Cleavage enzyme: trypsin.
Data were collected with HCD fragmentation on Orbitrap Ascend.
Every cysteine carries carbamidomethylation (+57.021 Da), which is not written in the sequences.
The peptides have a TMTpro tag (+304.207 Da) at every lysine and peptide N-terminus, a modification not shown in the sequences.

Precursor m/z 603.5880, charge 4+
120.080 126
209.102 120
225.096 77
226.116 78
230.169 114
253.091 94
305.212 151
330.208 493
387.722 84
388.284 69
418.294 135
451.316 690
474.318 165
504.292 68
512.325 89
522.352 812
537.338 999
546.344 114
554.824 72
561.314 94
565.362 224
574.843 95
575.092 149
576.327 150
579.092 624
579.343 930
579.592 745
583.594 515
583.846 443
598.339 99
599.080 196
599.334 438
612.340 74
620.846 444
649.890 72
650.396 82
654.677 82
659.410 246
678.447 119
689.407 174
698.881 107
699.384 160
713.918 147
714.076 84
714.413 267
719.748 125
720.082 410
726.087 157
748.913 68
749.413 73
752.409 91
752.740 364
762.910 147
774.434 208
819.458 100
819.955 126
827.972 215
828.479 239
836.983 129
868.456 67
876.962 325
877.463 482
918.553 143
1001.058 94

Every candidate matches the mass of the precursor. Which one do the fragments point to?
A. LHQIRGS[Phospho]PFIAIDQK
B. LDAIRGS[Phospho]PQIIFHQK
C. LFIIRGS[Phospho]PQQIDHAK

It is C, LFIIRGS[Phospho]PQQIDHAK. The b and y ion matches total 2 for A, 2 for B and 15 for C.

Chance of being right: 99%
Annotation:
F immonium: 120.080
HA internal: 209.102
DH-CO internal: 225.096
PQ internal: 226.116
DH internal: 253.091
intact tag: 305.212
y3++: 330.208
y4++: 387.722
b1: 418.294
y1: 451.316
b5++: 474.318
y2: 522.352
b7-H3PO4++: 537.338
b2: 565.362
precursor-H3PO4++++: 579.092
precursor-H3PO4++++ 13C: 579.343
precursor-H3PO4++++ 13C2: 579.592
precursor-H2O++++: 599.080
precursor-NH3++++: 599.334
y8++: 620.846
b9-H3PO4++: 649.890
b9-H3PO4++ 13C: 650.396
y3: 659.410
b3: 678.447
b9++: 698.881
b9++ 13C: 699.384
b10-H3PO4++: 713.918
b10++: 762.910
y4: 774.434
b11++: 819.458
b11++ 13C: 819.955
b12-H3PO4++: 827.972
b12-H3PO4++ 13C: 828.479
b12-NH3++: 868.456
b12++: 876.962
b12++ 13C: 877.463